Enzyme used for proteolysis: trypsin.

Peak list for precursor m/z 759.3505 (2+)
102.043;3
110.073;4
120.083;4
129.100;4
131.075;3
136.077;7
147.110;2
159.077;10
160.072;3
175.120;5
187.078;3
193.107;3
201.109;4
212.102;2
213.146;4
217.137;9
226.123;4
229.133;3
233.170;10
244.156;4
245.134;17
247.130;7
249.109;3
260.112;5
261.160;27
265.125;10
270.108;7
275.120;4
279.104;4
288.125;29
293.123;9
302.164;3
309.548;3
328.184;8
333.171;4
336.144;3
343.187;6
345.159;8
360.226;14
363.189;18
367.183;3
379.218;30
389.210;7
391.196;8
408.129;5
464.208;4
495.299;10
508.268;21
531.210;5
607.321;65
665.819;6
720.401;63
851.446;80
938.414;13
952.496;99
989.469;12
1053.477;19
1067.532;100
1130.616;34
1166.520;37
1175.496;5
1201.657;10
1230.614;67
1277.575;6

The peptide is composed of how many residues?
13 residues in total.

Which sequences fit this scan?
#1 TGEYDTMIVEGFR, high

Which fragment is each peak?
y1: 175.120
y5: 607.321
y6: 720.401
y7: 851.446
y8: 952.496
y9: 1067.532
b2: 159.077
b3-H2O: 270.108
internal-MI-CO: 217.137
internal-MI: 245.134
immonium F: 120.083
immonium Y: 136.077